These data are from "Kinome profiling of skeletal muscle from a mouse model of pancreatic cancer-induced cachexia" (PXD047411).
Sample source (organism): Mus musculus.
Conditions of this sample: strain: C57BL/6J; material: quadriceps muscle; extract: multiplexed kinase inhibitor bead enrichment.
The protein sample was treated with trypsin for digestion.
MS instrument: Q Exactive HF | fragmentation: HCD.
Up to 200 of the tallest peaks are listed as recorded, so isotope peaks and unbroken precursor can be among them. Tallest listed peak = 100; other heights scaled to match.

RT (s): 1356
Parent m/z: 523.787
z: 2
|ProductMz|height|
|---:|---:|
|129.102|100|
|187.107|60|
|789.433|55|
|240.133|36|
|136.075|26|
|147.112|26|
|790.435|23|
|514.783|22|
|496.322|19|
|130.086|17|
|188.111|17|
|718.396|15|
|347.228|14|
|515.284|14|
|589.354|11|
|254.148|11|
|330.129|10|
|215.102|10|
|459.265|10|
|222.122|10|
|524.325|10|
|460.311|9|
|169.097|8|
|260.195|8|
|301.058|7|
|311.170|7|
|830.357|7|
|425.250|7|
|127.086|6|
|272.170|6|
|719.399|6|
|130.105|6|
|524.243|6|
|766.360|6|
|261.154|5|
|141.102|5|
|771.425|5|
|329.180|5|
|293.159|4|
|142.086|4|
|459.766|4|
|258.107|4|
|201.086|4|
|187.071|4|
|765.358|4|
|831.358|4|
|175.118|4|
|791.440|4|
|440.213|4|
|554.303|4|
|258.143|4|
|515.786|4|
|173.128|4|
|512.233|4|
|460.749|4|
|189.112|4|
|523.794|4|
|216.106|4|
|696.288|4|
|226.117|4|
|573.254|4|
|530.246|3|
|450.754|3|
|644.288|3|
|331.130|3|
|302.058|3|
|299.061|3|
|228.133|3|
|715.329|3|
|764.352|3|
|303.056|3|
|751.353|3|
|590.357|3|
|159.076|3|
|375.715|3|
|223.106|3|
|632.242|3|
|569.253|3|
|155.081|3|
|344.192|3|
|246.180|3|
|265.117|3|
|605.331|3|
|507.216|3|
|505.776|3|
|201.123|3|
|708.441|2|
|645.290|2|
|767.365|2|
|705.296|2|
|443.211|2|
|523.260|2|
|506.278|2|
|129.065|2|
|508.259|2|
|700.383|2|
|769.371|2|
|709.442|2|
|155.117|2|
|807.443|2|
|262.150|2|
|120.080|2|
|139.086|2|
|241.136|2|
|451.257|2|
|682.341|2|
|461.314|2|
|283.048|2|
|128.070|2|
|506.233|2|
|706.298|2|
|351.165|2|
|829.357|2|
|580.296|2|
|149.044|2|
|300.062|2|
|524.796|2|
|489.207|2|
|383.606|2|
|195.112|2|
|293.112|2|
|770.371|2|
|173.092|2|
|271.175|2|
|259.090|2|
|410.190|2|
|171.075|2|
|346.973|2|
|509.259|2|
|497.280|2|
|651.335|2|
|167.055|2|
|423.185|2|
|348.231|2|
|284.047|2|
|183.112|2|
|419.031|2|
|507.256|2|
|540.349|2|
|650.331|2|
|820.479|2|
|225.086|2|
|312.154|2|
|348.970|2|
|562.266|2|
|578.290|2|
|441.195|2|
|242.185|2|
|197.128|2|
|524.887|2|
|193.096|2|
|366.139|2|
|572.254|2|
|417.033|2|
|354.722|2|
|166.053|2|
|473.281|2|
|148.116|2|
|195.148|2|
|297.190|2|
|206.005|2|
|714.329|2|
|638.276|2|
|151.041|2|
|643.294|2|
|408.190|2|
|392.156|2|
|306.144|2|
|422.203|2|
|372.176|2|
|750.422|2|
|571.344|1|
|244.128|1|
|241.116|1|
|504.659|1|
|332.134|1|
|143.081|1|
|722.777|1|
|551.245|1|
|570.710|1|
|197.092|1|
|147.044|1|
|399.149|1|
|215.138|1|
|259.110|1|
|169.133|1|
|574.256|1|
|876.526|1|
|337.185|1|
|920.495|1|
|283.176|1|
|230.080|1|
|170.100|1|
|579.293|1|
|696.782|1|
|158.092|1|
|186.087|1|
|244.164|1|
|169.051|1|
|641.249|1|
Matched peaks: 147.112: y1 | 260.195: y2 | 347.228: y3 | 460.311: y4 | 589.354: y5 | 718.396: y6 | 789.433: y7 | 459.265: y8++ | 258.143: b2 | 329.180: b3 | 129.102: y1-H2O | 130.086: y1-NH3 | 242.185: y2-H2O | 571.344: y5-H2O | 700.383: y6-H2O | 771.425: y7-H2O | 450.754: y8-NH3++ | 240.133: b2-H2O | 241.116: b2-NH3 | 311.170: b3-H2O | 312.154: b3-NH3 | 440.213: b4-H2O | 441.195: b4-NH3 | 569.253: b5-H2O | 682.341: b6-H2O | 769.371: b7-H2O | 514.783: precursor-H2O++ | 330.129: internal-AEE | 372.176: internal-EEL | 443.211: internal-AEEL | 130.105: y1-H2O iso1 | 148.116: y1 iso1 | 241.136: b2-H2O iso1 | 331.130: internal-AEE iso1 | 332.134: internal-AEE iso2 | 348.231: y3 iso1 | 451.257: y8-NH3++ iso1 | 459.766: y8++ iso1 | 461.314: y4 iso1 | 515.284: precursor-H2O++ iso1 | 515.786: precursor-H2O++ iso2 | 590.357: y5 iso1 | 719.399: y6 iso1 | 770.371: b7-H2O iso1 | 790.435: y7 iso1 | 791.440: y7 iso2
Peptide call: EKAEELSLK
Conf.: 0.99
Formula: C45H79N11O17 | Calculated mass: 1045.5655 Da | Cleavages seen: 8 of 8 | Species: Mus musculus | Precursor neutral mass: 1045.559 Da